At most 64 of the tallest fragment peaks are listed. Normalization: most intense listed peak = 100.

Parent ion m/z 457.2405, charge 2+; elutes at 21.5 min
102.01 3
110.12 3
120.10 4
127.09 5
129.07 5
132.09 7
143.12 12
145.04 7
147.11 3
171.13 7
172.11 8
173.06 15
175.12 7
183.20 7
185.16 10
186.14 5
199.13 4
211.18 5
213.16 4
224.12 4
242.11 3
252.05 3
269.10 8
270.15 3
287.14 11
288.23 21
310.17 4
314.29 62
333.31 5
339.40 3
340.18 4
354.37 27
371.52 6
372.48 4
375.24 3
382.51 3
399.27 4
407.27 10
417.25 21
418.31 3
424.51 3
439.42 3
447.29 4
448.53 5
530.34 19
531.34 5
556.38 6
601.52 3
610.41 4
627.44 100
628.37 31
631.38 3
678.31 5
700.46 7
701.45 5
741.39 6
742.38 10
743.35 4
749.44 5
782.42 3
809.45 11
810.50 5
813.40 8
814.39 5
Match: DGNPIQ(+0.98)LR (confident)
Modified residues: deamidation on Q6 | Chemical formula: C38H64N12O14 | Calculated mass: 912.4665 Da | Precursor mass error: -0.1 ppm | Bond coverage: 6 of 7 | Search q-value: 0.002 | Protein's organism: Ruminiclostridium cellulolyticum | Precursor neutral mass: 912.466 Da | Stretches of unproven order: D1-G2
Fragment ions: {"y1": 175.12, "y2": 288.23, "y3": 417.25, "y4": 530.34, "y5": 627.44, "y5 2+": 314.29, "y6": 741.39, "b2": 173.06, "b3": 287.14, "y3-H2O": 399.27, "y5-NH3": 610.41, "b3-H2O": 269.10, "a2": 145.04, "y3 iso1": 418.31, "y4 iso1": 531.34, "y5 iso1": 628.37}

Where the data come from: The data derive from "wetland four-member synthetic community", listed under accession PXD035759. Conditions of this sample: organism: Ruminiclostridium cellulolyticum + Desulfovibrio vulgaris + Methanospirillum hungatei + Methanosaeta concilii; strain: H10 + Hildenborough + JF-1 + GP6; material: cells (quad-culture cell pellet); medium: modified VM medium with 10 g/L cellulose. Cleaved with trypsin. The peptide ions were fragmented by HCD; the mass spectrometer was LTQ Orbitrap Elite. Expect fragment mass errors of up to 0.5 m/z.